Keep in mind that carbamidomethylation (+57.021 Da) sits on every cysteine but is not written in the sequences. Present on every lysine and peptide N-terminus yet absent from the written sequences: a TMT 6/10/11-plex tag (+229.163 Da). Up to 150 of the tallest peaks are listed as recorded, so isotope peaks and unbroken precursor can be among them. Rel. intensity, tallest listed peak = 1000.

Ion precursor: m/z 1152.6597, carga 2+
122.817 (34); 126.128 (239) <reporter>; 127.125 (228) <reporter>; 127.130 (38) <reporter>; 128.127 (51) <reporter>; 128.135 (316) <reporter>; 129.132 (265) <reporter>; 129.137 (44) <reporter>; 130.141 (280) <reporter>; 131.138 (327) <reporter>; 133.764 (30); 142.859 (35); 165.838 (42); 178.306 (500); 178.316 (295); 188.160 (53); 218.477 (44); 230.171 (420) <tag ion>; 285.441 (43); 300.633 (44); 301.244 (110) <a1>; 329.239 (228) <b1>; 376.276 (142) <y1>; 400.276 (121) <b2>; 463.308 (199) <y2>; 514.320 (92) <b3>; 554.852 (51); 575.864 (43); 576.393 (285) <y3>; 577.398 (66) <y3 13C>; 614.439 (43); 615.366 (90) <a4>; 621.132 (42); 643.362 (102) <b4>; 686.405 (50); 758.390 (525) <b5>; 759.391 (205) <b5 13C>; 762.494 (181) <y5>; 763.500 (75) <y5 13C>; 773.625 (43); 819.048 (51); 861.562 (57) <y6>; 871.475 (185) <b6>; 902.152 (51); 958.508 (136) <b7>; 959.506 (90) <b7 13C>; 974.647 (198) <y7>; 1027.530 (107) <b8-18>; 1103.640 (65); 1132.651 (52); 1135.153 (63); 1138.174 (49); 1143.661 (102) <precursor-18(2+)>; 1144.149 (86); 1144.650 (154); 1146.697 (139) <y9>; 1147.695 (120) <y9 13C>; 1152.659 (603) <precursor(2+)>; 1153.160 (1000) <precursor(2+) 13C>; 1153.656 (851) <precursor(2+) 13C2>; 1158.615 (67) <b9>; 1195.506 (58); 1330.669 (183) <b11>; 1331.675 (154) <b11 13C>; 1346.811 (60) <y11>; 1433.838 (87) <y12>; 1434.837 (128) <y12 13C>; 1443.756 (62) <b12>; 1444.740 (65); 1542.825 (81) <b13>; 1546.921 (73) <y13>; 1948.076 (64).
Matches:
1) VANEDISSLGDLVSVLSK (prob. 0.99)
Modifications: only the fixed ones | Formula: C95[13C]8H176N22[15N]2O34 | Calculated monoisotopic mass: 2303.2990 Da | Error: +2.5 ppm | Explained intensity: 81% | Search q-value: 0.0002 | Observed mass: 2303.305 Da

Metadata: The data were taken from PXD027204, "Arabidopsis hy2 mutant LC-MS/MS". The material is from Arabidopsis thaliana. Sample details: strain: Col-4; material: seedlings; genotype: wild type; medium: half-strength Murashige and Skoog, 1% sucrose, agar; fraction: 5. The proteins underwent trypsin digestion. Tandem mass spectra were obtained on Orbitrap Fusion Lumos by means of HCD fragmentation.